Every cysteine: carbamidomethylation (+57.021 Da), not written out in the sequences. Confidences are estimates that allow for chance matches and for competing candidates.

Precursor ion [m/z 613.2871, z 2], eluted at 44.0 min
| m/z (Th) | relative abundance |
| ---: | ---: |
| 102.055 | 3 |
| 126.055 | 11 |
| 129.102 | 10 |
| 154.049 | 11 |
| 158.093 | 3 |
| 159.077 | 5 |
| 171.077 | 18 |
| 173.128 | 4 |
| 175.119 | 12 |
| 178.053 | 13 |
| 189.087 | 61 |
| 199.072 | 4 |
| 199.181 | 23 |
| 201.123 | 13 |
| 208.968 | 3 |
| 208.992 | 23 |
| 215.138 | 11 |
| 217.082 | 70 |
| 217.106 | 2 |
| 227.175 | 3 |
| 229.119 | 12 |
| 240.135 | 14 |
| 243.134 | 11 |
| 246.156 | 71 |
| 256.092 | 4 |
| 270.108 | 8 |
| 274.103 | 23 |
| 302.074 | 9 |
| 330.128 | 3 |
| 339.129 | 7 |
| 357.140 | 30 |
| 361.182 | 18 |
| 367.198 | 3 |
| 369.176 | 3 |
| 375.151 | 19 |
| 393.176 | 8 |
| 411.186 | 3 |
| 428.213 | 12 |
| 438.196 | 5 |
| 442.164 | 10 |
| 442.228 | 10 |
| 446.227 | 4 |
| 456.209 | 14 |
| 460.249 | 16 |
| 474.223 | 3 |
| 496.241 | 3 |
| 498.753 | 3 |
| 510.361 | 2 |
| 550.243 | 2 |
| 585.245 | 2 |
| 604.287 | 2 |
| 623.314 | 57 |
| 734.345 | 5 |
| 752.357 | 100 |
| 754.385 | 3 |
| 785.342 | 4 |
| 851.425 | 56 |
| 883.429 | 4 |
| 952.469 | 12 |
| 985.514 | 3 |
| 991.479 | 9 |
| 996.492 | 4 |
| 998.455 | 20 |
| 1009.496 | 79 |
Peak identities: 175.12 [y1 +R]; 246.16 [y2 +A]; 361.18 [y3 +D]; 460.25 [y4 +V]; 623.31 [y5 +Y]; 752.36 [y6 +E]; 851.43 [y7 +V]; 952.47 [y8 +T]; 1009.50 [y9 +G]; 217.08 [b2 +SE]; 274.10 [b3 +G]; 375.15 [b4 +T]; 474.22 [b5 +V]; 158.09 [y1-17]; 734.35 [y6-18]; 991.48 [y9-18]; 496.24 [y9-18(2+)]; 199.07 [b2-18]; 256.09 [b3-18]; 357.14 [b4-18]; 456.21 [b5-18]; 189.09 [a2]; 446.23 [a5]; 604.29 [parent-18(2+)]; 159.08 [int. GT]; 173.13 [int. TV-28]; 201.12 [int. TV]; 229.12 [int. VE]; 102.06 [imm(E)]
Rank 1: SEGTVEYVDAR
Assignment confidence: near certain, 99%
Modifications: none | Formula: C51H80N14O21 | Calculated monoisotopic mass: 1224.5622 Da | Bonds covered: 9 of 10 | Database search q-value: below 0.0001 | From protein: DNA-directed RNA polymerase subunit beta (rpoB, A0A3Q8CXX9) | Position in protein: 683-693 | Taxon: Liquorilactobacillus hordei | Precursor neutral mass: 1224.560 Da

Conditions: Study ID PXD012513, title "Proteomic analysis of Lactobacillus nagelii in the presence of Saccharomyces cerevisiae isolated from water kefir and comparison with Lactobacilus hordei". Experimental condition: organism: Liquorilactobacillus hordei; strain: TMW 1.1822; material: whole culture cells; treatment: none (single culture); time: 10 hour; medium: water kefir medium. enzyme=trypsin. The spectra come from Q Exactive HF, and fragmentation was by HCD.